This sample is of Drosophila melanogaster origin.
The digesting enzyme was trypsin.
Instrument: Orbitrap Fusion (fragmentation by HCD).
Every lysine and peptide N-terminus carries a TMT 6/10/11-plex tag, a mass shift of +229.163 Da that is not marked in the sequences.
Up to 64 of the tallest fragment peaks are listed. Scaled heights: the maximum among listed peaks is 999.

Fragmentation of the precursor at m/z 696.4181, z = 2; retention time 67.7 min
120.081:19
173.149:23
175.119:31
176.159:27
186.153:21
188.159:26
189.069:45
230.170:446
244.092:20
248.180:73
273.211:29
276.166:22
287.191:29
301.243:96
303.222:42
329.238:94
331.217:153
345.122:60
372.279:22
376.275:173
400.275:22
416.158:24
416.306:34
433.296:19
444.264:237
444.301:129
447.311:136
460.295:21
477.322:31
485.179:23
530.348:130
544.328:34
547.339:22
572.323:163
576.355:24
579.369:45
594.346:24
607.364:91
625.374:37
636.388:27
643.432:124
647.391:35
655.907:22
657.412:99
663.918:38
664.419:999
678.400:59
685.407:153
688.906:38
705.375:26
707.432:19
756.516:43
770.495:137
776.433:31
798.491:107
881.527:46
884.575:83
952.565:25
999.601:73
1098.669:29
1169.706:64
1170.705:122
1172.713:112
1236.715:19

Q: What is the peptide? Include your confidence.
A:
- VDQIIM(+15.99)AK, 0.99

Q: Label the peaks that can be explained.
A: 664.419 is precursor-CH4SO^2, 230.170 is intact tag, 444.264 is b2, 376.275 is y1, 572.323 is b3, 685.407 is b4, 770.495 is a5, 447.311 is y2, 530.348 is y3-CH4SO, 643.432 is y4-CH4SO, 798.491 is b5, 657.412 is a4, 301.243 is a1, 329.238 is b1, 884.575 is y6-CH4SO, 999.601 is y7-CH4SO, 881.527 is b6-CH4SO, 756.516 is y5-CH4SO, 544.328 is a3, 952.565 is b7-CH4SO, 594.346 is y3, 707.432 is y4

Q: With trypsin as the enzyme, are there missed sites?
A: None were missed.

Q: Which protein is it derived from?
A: T-complex protein 1 subunit theta (CCT8, Q7K3J0), residues 522 to 529.

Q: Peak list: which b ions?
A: b1, b2, b3, b4 and b5.

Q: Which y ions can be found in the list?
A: y1, y2, y3 and y4.